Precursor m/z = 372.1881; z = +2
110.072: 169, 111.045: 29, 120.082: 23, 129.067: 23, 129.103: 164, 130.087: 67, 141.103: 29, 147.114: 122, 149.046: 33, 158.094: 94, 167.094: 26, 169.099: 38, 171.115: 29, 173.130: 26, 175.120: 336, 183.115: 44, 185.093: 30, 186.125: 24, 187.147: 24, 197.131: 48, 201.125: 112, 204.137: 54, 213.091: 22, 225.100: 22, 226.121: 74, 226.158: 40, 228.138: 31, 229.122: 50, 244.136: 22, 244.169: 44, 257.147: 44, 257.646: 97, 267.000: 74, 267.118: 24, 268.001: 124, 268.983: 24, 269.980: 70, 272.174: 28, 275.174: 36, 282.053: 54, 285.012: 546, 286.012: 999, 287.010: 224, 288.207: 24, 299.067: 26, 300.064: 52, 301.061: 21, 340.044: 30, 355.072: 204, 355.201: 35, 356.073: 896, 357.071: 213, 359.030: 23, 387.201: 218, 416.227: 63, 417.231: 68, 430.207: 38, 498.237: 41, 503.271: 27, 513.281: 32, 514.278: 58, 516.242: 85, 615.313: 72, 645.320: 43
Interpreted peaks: b2 129.067, y1-NH3 158.094, y1 175.120, b3 228.138, y3 387.201, y4-H2O 498.237, y4 516.242, y5 615.313
Top hit: GAVEPDR (85%)
Modified residues: none
Theoretical neutral mass: 742.3610 Da
Explained intensity: 14%
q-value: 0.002
Residues the ladder does not order: G1-A2, P5-D6

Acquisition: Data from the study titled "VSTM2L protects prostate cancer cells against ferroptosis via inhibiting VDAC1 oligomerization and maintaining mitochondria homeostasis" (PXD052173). The sample material stems from Homo sapiens. Sample details: strain: LNCaP; material: cells; health: prostate cancer; genotype: overexpression of 3xFlag-VSTM2L; treatment: anti-Flag pull-down of VSTM2L; extract: anti-Flag immunoprecipitate, gel bands. Proteins were digested with trypsin. Instrument = Q Exactive HF; fragmentation = HCD.